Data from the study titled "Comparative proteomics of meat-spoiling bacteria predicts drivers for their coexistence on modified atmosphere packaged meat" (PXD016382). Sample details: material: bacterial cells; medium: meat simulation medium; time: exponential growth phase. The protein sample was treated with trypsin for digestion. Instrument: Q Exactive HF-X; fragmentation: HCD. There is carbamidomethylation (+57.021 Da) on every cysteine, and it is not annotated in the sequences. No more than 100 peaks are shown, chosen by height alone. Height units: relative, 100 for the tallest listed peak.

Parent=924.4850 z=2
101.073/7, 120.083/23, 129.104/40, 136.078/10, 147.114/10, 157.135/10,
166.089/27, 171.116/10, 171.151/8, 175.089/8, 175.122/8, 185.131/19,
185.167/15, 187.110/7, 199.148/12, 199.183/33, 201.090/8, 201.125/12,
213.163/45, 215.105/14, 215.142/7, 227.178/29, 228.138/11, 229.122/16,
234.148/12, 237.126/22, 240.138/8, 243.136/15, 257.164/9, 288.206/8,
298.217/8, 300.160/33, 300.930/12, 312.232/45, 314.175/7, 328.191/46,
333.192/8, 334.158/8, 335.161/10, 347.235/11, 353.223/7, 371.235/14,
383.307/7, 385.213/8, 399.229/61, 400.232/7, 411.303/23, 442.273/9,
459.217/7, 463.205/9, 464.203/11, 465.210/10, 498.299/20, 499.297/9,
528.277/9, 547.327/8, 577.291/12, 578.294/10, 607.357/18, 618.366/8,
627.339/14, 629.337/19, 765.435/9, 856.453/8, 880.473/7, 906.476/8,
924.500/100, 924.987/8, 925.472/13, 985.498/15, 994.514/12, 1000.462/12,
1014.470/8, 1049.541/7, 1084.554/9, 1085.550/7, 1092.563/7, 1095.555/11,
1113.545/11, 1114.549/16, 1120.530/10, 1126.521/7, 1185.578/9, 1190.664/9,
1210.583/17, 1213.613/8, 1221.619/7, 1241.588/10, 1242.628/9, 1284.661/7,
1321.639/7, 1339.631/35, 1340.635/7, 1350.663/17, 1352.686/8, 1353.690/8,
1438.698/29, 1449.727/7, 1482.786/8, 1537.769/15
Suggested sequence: VDLAVEEEDIQKLEAF 0.99
Calculated mass: 1846.9200 Da
Bonds covered: 12 of 15
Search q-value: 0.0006
Protein match: Flavodoxin (CKN69_01900, A0A2R7ZZI7)
Position in protein: 123-138
Species: Carnobacterium divergens
Residues whose order the peaks leave open: V1-D2, E8-D9, K12-L13
Matched peaks: 166.089 (y1), 237.126 (y2), 607.357 (y5), 1092.563 (y9), 1221.619 (y10), 1350.663 (y11), 1449.727 (y12), 215.105 (b2), 328.191 (b3), 399.229 (b4), 498.299 (b5), 627.339 (b6), 1000.462 (b9), 1113.545 (b10), 1482.786 (b13), 1352.686 (b12-NH3), 187.110 (a2), 371.235 (a4), 1085.550 (a10), 300.160 (internal-DLA), 314.175 (internal-LEA), 442.273 (internal-KLEA), 499.297 (internal-QKLE), 101.073 (imm(Q)), 120.083 (imm(F)), 400.232 (b4 isotope), 1353.690 (b12-NH3 isotope)